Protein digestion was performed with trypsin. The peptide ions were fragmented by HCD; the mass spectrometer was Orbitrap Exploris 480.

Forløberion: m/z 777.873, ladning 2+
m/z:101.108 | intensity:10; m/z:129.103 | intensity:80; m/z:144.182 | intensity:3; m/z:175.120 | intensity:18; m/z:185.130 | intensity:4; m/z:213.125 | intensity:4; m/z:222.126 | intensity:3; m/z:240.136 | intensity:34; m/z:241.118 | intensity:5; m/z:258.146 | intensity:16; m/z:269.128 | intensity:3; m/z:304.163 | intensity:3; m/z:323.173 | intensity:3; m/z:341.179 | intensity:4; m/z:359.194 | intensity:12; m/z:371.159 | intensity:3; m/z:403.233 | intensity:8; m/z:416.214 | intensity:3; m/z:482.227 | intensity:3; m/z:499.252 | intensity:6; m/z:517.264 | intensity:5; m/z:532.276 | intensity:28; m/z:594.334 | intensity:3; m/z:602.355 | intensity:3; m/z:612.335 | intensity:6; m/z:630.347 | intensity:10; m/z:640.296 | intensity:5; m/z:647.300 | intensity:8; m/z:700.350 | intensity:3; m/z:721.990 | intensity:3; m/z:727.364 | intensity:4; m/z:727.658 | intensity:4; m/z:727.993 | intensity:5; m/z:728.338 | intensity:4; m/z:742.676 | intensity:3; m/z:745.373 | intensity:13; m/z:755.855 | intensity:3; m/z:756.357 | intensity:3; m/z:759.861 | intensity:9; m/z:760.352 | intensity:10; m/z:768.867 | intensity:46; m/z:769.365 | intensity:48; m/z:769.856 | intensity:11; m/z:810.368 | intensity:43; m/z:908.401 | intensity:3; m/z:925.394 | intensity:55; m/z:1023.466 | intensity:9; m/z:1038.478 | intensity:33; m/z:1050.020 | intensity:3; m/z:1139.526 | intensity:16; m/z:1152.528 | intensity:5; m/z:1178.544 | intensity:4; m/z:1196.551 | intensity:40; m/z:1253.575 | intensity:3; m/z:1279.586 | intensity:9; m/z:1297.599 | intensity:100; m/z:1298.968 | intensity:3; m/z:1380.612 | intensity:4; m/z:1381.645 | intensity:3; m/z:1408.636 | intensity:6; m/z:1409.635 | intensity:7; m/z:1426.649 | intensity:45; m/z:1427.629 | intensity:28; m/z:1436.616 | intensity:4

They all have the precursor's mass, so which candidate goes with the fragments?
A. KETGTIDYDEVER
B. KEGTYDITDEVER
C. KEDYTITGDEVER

A (KETGTIDYDEVER). Matching the b and y ions to the spectrum gives 21 for A, 13 for B and 11 for C.

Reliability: 99%
Peaks accounted for:
* 175.120 = y_1
* 304.163 = y_2
* 403.233 = y_3
* 532.276 = y_4
* 647.300 = y_5
* 810.368 = y_6
* 925.394 = y_7
* 1038.478 = y_8
* 1139.526 = y_9
* 1196.551 = y_10
* 1297.599 = y_11
* 1426.649 = y_12
* 258.146 = b_2
* 359.194 = b_3
* 416.214 = b_4
* 517.264 = b_5
* 630.347 = b_6
* 745.373 = b_7
* 1023.466 = b_9
* 1152.528 = b_10
* 1380.612 = b_12
* 1178.544 = y_10-H2O
* 1279.586 = y_11-H2O
* 640.296 = y_11-H2O 2+
* 1408.636 = y_12-H2O
* 240.136 = b_2-H2O
* 241.118 = b_2-NH3
* 341.179 = b_3-H2O
* 499.252 = b_5-H2O
* 612.335 = b_6-H2O
* 727.364 = b_7-H2O
* 728.338 = b_7-NH3
* 101.108 = a_1
* 602.355 = a_6
* 768.867 = precursor-H2O 2+
* 769.365 = precursor-NH3 2+
* 1409.635 = y_12-H2O isotope